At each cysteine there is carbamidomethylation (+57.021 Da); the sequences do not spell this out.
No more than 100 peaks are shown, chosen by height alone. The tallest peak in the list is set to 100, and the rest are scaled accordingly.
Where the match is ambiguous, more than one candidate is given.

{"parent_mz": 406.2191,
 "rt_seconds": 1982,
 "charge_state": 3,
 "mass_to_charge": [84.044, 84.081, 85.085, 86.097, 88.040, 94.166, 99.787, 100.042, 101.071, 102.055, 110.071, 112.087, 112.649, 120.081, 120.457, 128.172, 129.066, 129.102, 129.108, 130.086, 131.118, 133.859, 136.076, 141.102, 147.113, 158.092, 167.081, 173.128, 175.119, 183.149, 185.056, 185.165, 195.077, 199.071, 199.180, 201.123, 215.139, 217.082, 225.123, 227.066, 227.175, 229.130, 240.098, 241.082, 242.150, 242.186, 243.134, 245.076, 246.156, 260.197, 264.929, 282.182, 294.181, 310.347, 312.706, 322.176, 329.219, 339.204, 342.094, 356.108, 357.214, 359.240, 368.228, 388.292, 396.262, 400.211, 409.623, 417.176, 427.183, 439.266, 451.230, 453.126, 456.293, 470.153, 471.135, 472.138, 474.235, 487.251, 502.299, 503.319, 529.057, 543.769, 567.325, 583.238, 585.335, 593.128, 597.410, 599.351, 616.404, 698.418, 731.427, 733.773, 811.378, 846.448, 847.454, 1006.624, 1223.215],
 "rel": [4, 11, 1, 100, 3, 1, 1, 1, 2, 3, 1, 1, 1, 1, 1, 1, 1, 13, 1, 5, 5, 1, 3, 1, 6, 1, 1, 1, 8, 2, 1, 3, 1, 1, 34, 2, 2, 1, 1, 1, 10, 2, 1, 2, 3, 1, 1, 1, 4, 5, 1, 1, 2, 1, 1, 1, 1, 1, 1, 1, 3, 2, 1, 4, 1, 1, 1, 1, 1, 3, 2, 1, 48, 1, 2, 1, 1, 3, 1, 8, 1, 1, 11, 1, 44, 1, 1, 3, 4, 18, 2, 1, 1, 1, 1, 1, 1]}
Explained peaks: 84.044 imm E-H2O, 84.081 imm K-NH3, 85.085 imm K-NH3 isotope, 86.097 imm L/I, 88.040 imm D, 101.071 imm Q, 102.055 imm E, 129.102 y1-H2O, 130.086 y1-NH3, 147.113 y1, 225.123 b2-NH3, 242.150 b2, 242.186 y2-H2O, 260.197 y2, 357.214 y6-H2O++, 388.292 y3, 503.319 y4, 543.769 y9-NH3++, 583.238 b5-H2O, 616.404 y5, 731.427 y6
Peptide: LQEDDIDKLK [0.99]
Elemental formula: C52H89N13O20
Precursor mass error: +0.6 ppm
Share of listed intensity explained: 42%
Protein match: Neuroendocrine protein 7B2 (A0A3Q0KHK1)
Location: 100-109
Organism: Schistosoma mansoni
Residues the ladder does not order: L1-Q2, E3-D4
Likely interfering peptide: IIEPIAR/2 at m/z 406.26, with 175.119 y1, 227.175 b2, 246.156 y2, 359.240 y3, 456.293 y4, 585.335 y5, 698.418 y6

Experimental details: The sample under study is from Schistosoma mansoni. Sample conditions: material: esophageal fragment; time: adult, 45 days after mouse infection. Protease: trypsin.